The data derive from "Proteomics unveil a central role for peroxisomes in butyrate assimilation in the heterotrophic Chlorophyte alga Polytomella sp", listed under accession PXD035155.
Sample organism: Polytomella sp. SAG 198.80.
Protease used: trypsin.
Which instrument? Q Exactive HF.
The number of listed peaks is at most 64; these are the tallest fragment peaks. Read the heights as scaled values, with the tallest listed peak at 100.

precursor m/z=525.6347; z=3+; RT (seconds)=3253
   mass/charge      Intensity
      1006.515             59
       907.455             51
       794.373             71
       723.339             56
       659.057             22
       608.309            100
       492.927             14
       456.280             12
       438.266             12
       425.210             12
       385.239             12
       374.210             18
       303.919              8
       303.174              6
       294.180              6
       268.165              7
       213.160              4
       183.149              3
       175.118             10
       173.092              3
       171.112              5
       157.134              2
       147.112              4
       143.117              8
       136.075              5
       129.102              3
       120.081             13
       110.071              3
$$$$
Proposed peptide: AVLTAIVLADSFAQR, 0.99
Molecular formula: C71H119N19O21
Error: -0.3 ppm
Matched intensity: 82%
Backbone bonds with an ion: 11 of 14
From protein: Nucleotidyl transferase domain-containing protein (PPAR00522_LOCUS9898, A0A7S0UW06)
Stretches of unproven order: A1-V2, L3-T4, S11-F12
Ions assigned:
y1 175.12
y2 303.17
y3 374.21
y5 608.31
y6 723.34
y7 794.37
y8 907.46
y9 1006.52
b2 171.11
b4 385.24
b5 456.28
b5-H2O 438.27
a2 143.12
int TA 173.09
F immonium 120.08